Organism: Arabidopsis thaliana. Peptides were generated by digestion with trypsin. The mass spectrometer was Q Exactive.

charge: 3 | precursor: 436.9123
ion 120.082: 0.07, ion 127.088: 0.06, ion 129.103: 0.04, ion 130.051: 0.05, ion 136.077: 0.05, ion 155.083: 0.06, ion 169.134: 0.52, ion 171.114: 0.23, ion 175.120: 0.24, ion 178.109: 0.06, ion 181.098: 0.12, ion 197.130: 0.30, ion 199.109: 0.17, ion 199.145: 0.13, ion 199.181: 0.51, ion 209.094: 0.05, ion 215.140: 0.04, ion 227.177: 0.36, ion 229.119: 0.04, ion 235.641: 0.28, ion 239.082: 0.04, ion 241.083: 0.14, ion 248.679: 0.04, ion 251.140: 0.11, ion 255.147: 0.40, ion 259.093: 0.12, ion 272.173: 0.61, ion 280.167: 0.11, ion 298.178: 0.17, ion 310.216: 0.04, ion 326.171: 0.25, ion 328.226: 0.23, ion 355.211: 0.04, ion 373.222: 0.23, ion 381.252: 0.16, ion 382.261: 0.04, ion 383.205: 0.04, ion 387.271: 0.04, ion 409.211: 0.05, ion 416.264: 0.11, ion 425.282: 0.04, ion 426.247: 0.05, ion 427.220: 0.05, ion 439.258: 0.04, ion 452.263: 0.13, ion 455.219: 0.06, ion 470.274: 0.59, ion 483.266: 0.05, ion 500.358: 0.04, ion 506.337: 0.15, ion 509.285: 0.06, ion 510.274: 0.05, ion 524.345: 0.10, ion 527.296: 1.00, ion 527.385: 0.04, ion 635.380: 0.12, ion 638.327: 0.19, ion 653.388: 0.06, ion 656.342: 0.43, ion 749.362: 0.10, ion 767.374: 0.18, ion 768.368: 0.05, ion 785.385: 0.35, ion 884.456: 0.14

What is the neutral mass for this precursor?
Multiplying (m/z − 1.00728) by 3 gives a neutral mass of 1307.715 Da.

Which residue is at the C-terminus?
Arginine, i.e. R.

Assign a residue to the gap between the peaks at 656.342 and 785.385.
Gap: 129.043 | Match: glutamate (E) | Residue mass: 129.043

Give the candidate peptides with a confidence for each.
* LLTPVEEGPTPR - very strong, 99%

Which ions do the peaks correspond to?
y5 at 527.296, y2 at 272.173, y4 at 470.274, PV-28 internal at 169.134, a2 at 199.181, y6 at 656.342, y2-17 at 255.147, b2 at 227.177, y7 at 785.385, PV internal at 197.130, y4(2+) at 235.641, PVE internal at 326.171, y1 at 175.120, TP-28 internal at 171.114, b3 at 328.226, y3 at 373.222, y6-18 at 638.327, y7-18 at 767.374, TP internal at 199.109, TPV internal at 298.178, b5-18 at 506.337, y8 at 884.456, EE-18 internal at 241.083, y4-18 at 452.263, b6-18 at 635.380, EE internal at 259.093, TP-18 internal at 181.098, TPV-18 internal at 280.167, b5 at 524.345, GP-28 internal at 127.088, y5-18 at 509.285, y3-18(2+) at 178.109, PVEE internal at 455.219, b6 at 653.388, GP internal at 155.083, y5-17 at 510.274, TPVE internal at 427.220, y7-17 at 768.368, b3-18 at 310.216, b4 at 425.282, VE internal at 229.119, LT internal at 215.140, y3-18 at 355.211